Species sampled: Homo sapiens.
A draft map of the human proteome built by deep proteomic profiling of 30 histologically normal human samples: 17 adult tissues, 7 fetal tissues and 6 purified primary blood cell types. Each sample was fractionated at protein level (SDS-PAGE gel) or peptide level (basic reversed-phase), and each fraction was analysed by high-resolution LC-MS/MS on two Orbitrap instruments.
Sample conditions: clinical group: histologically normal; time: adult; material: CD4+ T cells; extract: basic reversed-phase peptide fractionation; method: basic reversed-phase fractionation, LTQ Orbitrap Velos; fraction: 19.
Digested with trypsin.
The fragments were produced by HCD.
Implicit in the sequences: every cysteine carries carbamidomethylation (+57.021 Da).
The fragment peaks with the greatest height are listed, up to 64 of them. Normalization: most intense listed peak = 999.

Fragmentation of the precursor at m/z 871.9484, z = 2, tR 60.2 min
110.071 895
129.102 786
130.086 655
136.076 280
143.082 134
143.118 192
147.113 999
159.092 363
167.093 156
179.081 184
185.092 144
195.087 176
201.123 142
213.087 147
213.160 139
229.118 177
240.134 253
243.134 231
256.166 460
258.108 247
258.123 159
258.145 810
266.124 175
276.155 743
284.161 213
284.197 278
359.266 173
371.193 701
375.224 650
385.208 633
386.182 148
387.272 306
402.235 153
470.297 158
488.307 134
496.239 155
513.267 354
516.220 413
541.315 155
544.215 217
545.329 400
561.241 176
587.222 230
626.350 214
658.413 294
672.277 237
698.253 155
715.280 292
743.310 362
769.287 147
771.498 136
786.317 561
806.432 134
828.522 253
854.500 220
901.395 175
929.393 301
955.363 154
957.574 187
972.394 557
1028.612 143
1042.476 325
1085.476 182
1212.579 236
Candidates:
1) (carb)-YGEGHQAWIIGIVEK - high, 99%
Modified residues: carbamylation on the N-terminus
Bonds covered: 10 of 14
Neutral mass: 1741.882 Da
Peak assignments: 147.113 -> y1 | 276.155 -> y2 | 375.224 -> y3 | 488.307 -> y4 | 545.329 -> y5 | 658.413 -> y6 | 771.498 -> y7 | 957.574 -> y8 | 1028.612 -> y9 | 587.222 -> b5 | 715.280 -> b6 | 786.317 -> b7 | 972.394 -> b8 | 1085.476 -> b9 | 129.102 -> y1-18 | 130.086 -> y1-17 | 258.145 -> y2-18 | 470.297 -> y4-18 | 698.253 -> b6-17 | 769.287 -> b7-17 | 955.363 -> b8-17 | 179.081 -> a1 | 167.093 -> internal-GH-28 | 195.087 -> internal-GH | 201.123 -> internal-VE-28 | 213.160 -> internal-IV | 229.118 -> internal-VE | 258.123 -> internal-AW | 266.124 -> internal-HQ | 284.197 -> internal-IIG | 386.182 -> internal-QAW | 110.071 -> H immonium | 136.076 -> Y immonium | 159.092 -> W immonium